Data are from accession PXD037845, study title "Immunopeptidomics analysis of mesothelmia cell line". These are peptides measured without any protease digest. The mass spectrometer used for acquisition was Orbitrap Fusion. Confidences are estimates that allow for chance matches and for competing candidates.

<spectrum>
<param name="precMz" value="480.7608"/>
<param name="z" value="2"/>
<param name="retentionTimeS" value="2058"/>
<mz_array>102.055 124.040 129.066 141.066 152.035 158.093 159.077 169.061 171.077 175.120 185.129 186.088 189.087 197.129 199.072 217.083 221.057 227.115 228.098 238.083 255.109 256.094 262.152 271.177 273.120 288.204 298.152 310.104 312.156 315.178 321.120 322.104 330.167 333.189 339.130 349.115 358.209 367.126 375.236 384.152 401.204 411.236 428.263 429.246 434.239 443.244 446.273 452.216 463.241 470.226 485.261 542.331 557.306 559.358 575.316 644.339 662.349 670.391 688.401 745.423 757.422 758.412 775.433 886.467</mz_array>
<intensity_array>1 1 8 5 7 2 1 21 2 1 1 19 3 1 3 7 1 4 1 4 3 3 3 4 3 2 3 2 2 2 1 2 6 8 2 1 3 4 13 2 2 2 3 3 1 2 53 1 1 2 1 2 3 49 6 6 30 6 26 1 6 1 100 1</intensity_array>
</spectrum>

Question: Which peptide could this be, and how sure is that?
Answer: GQSELASRL 0.99

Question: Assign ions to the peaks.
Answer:
- immonium E, 102.055
- int AS-H2O, 141.066
- a2, 158.093
- int AS, 159.077
- b2-NH3, 169.061
- int LA, 185.129
- b2, 186.088
- int SE-CO, 189.087
- int SE-H2O, 199.072
- int SE, 217.083
- b3-H2O, 255.109
- b3-NH3, 256.094
- y2-NH3, 271.177
- b3, 273.120
- y2, 288.204
- int SEL-H2O, 312.156
- int ASR, 315.178
- int SEL, 330.167
- y3-NH3, 358.209
- y3, 375.236
- b4-H2O, 384.152
- int SELA, 401.204
- y4-H2O, 428.263
- y4-NH3, 429.246
- y8-H2O^2+, 443.244
- y4, 446.273
- y5-NH3, 542.331
- y5, 559.358
- y6-H2O, 670.391
- y6, 688.401
- y7-H2O, 757.422
- y7-NH3, 758.412
- y7, 775.433
- y8-NH3, 886.467

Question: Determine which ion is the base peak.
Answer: The signal at m/z 775.433 corresponds to y7, namely the last 7 residues (SELASRL), charge 1+.

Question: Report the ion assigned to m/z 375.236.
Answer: That's y3 at m/z 375.236, in other words the last 3 residues (SRL), charge 1+.

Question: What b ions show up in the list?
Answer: b2 and b3.

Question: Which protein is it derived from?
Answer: Maspardin (SPG21, Q9NZD8), residues 192 to 200.